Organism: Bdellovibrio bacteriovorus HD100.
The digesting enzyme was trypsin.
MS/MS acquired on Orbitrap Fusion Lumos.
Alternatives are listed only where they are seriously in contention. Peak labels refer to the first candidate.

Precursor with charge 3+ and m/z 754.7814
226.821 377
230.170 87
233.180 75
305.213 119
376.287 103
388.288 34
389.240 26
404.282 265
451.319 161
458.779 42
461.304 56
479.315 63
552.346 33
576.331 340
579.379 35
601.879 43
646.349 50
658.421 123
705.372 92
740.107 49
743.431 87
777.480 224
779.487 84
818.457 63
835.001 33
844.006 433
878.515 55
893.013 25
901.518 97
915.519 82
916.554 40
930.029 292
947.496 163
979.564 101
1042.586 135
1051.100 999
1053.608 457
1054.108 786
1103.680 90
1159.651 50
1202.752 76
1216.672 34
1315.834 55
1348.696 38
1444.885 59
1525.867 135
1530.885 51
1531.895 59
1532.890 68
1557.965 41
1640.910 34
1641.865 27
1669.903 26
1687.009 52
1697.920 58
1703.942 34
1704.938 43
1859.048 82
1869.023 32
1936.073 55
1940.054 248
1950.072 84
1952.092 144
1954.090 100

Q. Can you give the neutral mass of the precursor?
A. 2261.322 Da = 3 × (m/z − 1.00728).

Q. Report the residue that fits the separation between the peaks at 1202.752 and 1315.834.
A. It works out to 113.082, which fits leucine or isoleucine (L/I) (residue mass 113.084).

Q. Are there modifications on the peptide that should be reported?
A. Yes. What should be reported: a TMTpro tag on the N-terminus and a TMTpro tag on K15.

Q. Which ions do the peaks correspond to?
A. y1 +K(+304.21) (451.319), y2 +Q (579.379), y4 +PT (777.480), y4++ (389.240), y7 +GIR (1103.680), y7++ (552.346), y8 +V (1202.752), y8++ (601.879), y9 +I (1315.834), y9++ (658.421), y10 +E (1444.885), y11 +I (1557.965), y11++ (779.487), y12 +E (1687.009), y12++ (844.006), y13++ +D (901.518), y14 +G (1859.048), y14++ (930.029), b1 +(+304.21)-V (404.282), b2 +G (461.304), b3 +D (576.331), b4 +E (705.372), b5 +I (818.457), b6 +E (947.496), b8 +IV (1159.651), b9 +G (1216.672), b11++ +IR (743.431), y5-NH3 (916.554), y5-NH3++ (458.779), y12-H2O++ (835.001), y13-NH3++ (893.013), a1 (376.287), intact tag (305.213)

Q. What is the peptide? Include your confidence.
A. (+304.21)-VGDEIEIVGIRPTQK(+304.21)
Confidence: secure

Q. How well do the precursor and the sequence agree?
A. The calculated m/z is 754.7820, so the error is -0.7 ppm.

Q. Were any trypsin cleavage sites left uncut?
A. None were missed.